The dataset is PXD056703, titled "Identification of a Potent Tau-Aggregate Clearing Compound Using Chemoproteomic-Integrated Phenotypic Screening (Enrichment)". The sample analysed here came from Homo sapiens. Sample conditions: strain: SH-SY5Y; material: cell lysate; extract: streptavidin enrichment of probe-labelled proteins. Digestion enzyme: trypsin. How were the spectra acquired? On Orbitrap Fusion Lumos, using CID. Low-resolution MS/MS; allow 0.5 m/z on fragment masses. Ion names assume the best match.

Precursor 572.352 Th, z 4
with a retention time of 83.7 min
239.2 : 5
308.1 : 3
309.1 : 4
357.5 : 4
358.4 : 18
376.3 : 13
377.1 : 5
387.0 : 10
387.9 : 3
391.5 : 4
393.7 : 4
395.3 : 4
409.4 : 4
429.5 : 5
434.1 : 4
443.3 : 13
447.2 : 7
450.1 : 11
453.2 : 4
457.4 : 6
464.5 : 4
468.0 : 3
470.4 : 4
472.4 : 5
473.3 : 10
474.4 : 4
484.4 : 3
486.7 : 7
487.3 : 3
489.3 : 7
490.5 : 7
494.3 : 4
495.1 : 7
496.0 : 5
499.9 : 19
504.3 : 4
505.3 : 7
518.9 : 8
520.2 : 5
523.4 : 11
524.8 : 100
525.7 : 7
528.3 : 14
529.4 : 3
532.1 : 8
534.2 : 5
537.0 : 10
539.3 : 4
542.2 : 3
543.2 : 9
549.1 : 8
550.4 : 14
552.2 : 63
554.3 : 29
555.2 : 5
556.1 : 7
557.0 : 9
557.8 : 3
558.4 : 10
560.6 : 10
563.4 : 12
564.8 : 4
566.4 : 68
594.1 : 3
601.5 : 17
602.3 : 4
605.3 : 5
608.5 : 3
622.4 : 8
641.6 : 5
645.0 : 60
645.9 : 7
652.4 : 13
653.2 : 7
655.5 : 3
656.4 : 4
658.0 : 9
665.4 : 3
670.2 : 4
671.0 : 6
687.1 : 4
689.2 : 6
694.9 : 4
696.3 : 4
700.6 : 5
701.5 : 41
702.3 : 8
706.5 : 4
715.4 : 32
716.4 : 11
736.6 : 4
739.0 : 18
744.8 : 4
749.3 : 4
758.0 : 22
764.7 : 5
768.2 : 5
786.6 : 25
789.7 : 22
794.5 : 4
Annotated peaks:
mz,ion
376.3,y1 +K(tmt)
489.3,y2 +I
715.4,y4 +PE
537.0,y5^2 +K(tmt)
645.0,y7^2 +SE
701.5,y8^2 +L
758.0,y9^2 +L
528.3,b3 +AVK(tmt)
387.0,b5^2 +DE
443.3,b6^2 +L
499.9,b7^2 +L
786.6,b10^2 +SEK(tmt)
524.8,b10^3
358.4,y4^2 or y1-18
601.5,y6^2 or y3-17
377.1,y1 isotope
529.4,b3 isotope
716.4,y4 isotope
Top candidate: AVK(tmt)DELLSEK(tmt)PEIK(tmt) (99%)
Modifications: a TMT 6/10/11-plex tag on K3, a TMT 6/10/11-plex tag on K10 and a TMT 6/10/11-plex tag on K14 | Elemental formula: C95[13C]12H183N20[15N]3O30 | Monoisotopic mass: 2285.3815 Da | Matched intensity: 40% | Taxon: Homo sapiens | Neutral mass: 2285.379 Da | Order taken from the database: A1-K3, D4-E5, S8-E9, P11-E12